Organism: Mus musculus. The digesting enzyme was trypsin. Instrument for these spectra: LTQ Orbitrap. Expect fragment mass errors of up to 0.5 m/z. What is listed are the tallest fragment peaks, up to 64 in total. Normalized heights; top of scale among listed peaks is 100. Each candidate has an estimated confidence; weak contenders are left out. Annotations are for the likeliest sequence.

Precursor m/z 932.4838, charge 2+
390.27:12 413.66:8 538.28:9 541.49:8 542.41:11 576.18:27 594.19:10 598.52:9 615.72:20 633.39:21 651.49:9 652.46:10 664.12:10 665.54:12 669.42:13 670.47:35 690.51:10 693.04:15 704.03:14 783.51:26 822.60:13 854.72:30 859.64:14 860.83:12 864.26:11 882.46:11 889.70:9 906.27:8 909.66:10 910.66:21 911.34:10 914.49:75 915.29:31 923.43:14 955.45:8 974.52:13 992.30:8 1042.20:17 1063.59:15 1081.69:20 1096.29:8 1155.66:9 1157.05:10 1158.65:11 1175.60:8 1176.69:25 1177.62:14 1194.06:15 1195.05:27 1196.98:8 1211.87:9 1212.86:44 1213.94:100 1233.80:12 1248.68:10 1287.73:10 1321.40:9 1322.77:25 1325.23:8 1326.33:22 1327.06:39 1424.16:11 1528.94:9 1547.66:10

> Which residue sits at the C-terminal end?
K (lysine).

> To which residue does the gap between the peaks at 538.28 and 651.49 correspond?
The gap amounts to 113.21; the matching residue is leucine or isoleucine (L/I) at residue mass 113.08.

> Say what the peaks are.
m/z 413.66: y3
m/z 542.41: y4
m/z 670.47: y5
m/z 783.51: y6
m/z 854.72: y7
m/z 955.45: y8
m/z 1213.94: y11
m/z 1327.06: y12
m/z 664.12: y12^2+
m/z 538.28: b5
m/z 651.49: b6
m/z 822.60: b8
m/z 909.66: b9
m/z 1081.69: b11
m/z 1322.77: b13
m/z 652.46: y5-H2O
m/z 633.39: b6-H2O
m/z 690.51: b7-H2O
m/z 1063.59: b11-H2O
m/z 1176.69: b12-H2O
m/z 923.43: precursor-H2O^2+
m/z 1177.62: b12-H2O 13C

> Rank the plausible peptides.
M(ox)AATFIGNSTAIQELFK(+6)
Confidence in the match: near certain

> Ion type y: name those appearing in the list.
y3, y4, y5, y6, y7, y8, y11 and y12.

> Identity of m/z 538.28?
m/z 538.28 is due to b5, that is, the first 5 residues (MAATF), charge 1+.

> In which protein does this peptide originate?
Tubulin beta-4A chain (Tubb4a, Q9D6F9), residues 363 to 379.

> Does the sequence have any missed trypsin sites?
No missed sites.